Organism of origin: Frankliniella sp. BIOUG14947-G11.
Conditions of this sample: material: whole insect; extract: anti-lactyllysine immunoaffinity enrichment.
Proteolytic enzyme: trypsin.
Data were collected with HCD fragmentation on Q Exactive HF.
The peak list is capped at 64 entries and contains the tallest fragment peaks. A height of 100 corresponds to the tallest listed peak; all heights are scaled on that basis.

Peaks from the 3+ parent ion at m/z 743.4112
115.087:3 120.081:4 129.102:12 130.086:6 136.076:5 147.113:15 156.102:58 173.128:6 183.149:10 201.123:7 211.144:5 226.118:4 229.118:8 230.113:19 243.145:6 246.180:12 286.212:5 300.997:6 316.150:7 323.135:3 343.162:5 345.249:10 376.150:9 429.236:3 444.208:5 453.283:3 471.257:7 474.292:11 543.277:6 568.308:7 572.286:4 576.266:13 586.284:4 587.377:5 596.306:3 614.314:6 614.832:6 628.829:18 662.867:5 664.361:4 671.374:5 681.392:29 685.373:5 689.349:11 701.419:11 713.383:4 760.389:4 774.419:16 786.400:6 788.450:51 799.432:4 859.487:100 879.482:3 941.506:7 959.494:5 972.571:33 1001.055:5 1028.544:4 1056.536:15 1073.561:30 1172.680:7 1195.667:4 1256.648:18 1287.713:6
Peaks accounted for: 147.11 (y1 +K), 246.18 (y2 +V), 345.25 (y3 +V), 173.13 (y3++), 474.29 (y4 +E), 587.38 (y5 +I), 701.42 (y6 +N), 788.45 (y7 +S), 859.49 (y8 +A), 972.57 (y9 +L), 1172.68 (y10 +K[+72.0211]), 1287.71 (y11 +D), 774.42 (y13++ +PY), 879.48 (y15++ +PL), 229.12 (b2 +LD), 343.16 (b3 +N), 471.26 (b4 +K), 568.31 (b5 +P), 681.39 (b6 +L), 941.51 (b8 +PY), 1056.54 (b9 +D), 1256.65 (b10 +K[+72.0211]), 628.83 (b10++), 685.37 (b11++ +L), 129.10 (y1-H2O), 130.09 (y1-NH3), 664.36 (b6-NH3), 201.12 (a2), 1028.54 (a9), 183.15 (int PL-CO), 211.14 (int PL), 243.15 (int NK), 316.15 (int DK[+72.0211]), 376.15 (int PYD), 429.24 (int DK[+72.0211]L), 444.21 (int SNIE), 453.28 (int NKPL), 576.27 (int PYDK[+72.0211]), 586.28 (int PLPYD), 689.35 (int PYDK[+72.0211]L), 760.39 (int PYDK[+72.0211]LA), 786.40 (int PLPYDK[+72.0211]), 136.08 (Imm-Y)
Sequences that fit:
- LDNKPLPYDK[+72.0211]LASNIEVVK | fairly confident, 90%
Elemental formula: C101H166N24O32 | Intensity explained: 73% | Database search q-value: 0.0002 | Observed mass: 2227.212 Da | Stretches of unproven order: L1-D2, P7-Y8